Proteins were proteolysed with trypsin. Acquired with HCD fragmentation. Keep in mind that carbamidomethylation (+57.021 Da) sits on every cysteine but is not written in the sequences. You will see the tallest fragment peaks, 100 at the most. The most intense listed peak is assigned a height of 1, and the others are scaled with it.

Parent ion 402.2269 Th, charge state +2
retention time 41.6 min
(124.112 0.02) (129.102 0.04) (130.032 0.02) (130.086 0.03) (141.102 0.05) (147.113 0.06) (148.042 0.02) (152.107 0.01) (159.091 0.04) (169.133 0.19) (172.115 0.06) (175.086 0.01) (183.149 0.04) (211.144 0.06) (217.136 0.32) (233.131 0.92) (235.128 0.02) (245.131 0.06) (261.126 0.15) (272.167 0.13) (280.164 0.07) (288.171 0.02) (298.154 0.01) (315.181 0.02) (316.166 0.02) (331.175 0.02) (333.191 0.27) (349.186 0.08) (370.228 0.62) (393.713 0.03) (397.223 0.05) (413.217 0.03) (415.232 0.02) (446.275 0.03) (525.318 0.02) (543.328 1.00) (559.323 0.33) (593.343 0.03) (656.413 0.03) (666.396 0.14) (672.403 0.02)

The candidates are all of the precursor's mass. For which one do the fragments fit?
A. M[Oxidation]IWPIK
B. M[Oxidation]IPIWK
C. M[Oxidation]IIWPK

Which one? B, M[Oxidation]IPIWK.

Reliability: confident, 99%
What each peak is: 147.11 y1+, 333.19 y2+, 446.28 y3+, 543.33 y4+, 272.17 y4++, 656.41 y5+, 261.13 b2+, 129.10 y1-H2O+, 130.09 y1-NH3+, 315.18 y2-H2O+, 316.17 y2-NH3+, 525.32 y4-H2O+, 593.34 b5-CH4SO+, 233.13 a2+, 370.23 p-CH4SO++, 393.71 p-NH3++, 183.15 int IP-CO, 211.14 int IP, 397.22 int PIW, 159.09 imm. W